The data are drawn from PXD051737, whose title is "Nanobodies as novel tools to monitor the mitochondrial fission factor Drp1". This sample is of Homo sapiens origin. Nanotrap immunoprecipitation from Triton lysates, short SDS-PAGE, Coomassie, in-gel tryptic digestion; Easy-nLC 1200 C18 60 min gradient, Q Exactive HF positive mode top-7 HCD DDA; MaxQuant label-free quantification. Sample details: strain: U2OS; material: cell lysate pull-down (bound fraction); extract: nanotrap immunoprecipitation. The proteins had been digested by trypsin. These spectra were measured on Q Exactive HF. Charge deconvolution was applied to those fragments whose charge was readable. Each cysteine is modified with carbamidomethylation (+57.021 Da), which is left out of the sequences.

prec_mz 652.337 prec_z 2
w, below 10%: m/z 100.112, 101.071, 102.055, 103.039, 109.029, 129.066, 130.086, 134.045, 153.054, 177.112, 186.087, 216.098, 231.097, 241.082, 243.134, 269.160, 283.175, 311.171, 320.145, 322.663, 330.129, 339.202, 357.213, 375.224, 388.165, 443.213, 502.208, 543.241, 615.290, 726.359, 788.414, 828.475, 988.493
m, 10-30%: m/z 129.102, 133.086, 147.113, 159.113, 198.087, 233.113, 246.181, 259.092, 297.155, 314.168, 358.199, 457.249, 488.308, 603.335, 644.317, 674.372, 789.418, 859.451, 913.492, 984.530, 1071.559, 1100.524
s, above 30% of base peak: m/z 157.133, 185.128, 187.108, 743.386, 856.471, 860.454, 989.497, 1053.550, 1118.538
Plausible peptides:
1. KLNCQVIGASVD [0.99]
PTMs: only the fixed ones; Molecular formula: C54H94N16O19S; Cleavages seen: 8 of 11; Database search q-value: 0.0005; Species: Homo sapiens
Fragment matches: b_6 = 743.386, b_10-H2O = 1053.550, b_7 = 856.471, b_10 = 1071.559, int GAS-H2O = 198.087, y_2 = 233.113, b_8 = 913.492, b_9 = 984.530, b_5 = 644.317, b_8++ = 457.249, y_8 = 788.414, int GAS = 216.098, y_3 = 320.145, a_7 = 828.475, int LNC = 388.165, int NCQV = 502.208, b_6-NH3 = 726.359, imm Q = 101.071, b_3-NH3 = 339.202, y_1 = 134.045